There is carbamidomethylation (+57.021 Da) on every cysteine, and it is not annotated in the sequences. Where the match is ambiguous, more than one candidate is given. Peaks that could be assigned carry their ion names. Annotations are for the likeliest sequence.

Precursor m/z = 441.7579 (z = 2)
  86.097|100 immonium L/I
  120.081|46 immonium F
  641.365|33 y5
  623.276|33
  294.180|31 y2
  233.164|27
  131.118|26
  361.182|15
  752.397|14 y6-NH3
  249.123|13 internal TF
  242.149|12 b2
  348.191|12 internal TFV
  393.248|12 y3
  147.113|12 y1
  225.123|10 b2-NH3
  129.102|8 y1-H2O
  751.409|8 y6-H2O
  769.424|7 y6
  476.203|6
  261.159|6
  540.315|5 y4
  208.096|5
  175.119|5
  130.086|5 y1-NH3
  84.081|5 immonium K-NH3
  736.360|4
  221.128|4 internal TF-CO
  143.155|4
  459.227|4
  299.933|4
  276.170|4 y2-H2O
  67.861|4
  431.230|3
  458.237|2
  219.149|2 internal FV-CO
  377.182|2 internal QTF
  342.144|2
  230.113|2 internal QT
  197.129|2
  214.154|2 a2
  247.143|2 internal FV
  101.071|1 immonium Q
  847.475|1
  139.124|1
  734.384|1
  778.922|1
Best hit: LQTFVFK, 0.99
Modifications: none | Theoretical neutral mass: 881.5011 Da | Precursor mass error: +0.2 ppm | Measured neutral mass: 881.501 Da

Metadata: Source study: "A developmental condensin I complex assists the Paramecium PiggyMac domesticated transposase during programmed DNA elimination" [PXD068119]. Source species: Paramecium tetraurelia. Digested with trypsin. The instrument was timsTOF Pro 2.